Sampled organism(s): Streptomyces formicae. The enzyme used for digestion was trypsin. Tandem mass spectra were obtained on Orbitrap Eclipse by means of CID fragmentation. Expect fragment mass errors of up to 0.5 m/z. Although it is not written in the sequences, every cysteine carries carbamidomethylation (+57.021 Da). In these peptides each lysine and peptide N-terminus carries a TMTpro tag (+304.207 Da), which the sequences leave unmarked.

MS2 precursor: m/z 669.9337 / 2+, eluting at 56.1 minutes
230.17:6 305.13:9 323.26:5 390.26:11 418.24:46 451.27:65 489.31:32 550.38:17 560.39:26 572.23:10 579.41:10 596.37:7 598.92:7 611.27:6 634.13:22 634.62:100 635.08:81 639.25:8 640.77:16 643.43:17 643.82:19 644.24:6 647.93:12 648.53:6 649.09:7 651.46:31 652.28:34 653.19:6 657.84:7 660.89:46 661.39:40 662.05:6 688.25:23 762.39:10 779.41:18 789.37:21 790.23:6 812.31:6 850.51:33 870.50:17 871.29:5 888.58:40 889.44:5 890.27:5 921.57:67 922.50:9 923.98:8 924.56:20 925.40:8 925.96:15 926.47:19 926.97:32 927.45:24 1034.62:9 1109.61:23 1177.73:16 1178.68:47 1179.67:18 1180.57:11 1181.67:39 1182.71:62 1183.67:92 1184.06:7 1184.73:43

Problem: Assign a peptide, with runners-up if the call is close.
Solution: LAAQTVK [near certain]

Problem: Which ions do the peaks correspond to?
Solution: 451.27 = y1; 550.38 = y2; 651.46 = y3; 779.41 = y4; 850.51 = y5; 921.57 = y6; 418.24 = b1; 489.31 = b2; 560.39 = b3; 789.37 = b5; 888.58 = b6; 762.39 = y4-NH3; 870.50 = b6-H2O; 390.26 = a1; 660.89 = precursor-H2O^2+; 790.23 = b5 iso1; 889.44 = b6 iso1; 922.50 = y6 iso1

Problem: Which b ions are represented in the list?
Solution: b1, b2, b3, b5 and b6.

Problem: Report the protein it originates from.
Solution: L-arabinose-binding periplasmic protein AraF (KY5_6804c, A0A291QJR7), residues 307 to 313.

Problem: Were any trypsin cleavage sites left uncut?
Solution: None.